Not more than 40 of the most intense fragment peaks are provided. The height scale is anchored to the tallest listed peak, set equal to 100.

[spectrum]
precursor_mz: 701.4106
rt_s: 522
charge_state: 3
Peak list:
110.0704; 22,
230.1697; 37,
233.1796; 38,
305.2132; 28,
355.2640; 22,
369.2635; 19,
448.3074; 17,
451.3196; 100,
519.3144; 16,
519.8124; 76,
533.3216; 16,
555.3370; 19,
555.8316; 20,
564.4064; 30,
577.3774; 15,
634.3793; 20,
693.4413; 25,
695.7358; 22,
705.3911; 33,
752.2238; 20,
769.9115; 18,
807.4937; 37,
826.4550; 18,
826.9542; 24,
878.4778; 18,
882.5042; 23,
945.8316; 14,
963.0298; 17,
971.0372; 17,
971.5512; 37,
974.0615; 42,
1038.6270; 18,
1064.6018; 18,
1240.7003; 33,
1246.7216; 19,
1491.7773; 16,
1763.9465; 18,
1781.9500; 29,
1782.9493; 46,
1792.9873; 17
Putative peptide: [TMTpro]-K[TMTpro]WDAWNELK[TMTpro], confident, 99%
Calculated mass: 2101.2142 Da | Precursor mass error: -2.0 ppm | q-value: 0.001 | Peptide ends: one end was not made by the enzyme
Fragment matches: 451.3196 [y1], 519.8124 [b3++], 807.4937 [y4], 705.3911 [b6++], 564.4064 [y2], 305.2132 [cleaved tag], 693.4413 [y3], 826.9542 [b8++ isotope], 695.7358 [prec-NH3+++], 555.3370 [b4++], 369.2635 [b1++], 1038.6270 [b3], 1064.6018 [y6], 826.4550 [b8++], 769.9115 [b7++]

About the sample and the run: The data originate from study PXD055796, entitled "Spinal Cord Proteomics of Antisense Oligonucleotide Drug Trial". Species of origin: Homo sapiens. Post-mortem spinal cord tissue from C9orf72 ALS patients treated with the antisense oligonucleotide BIIB078, untreated C9orf72 ALS cases and controls was profiled by global proteomics to assess target engagement and proteome changes. Samples were TMT-multiplexed in two batches, each fractionated offline by high-pH reversed-phase chromatography. Protein cleavage by trypsin. MS2 spectra: HCD, acquired on Orbitrap Astral.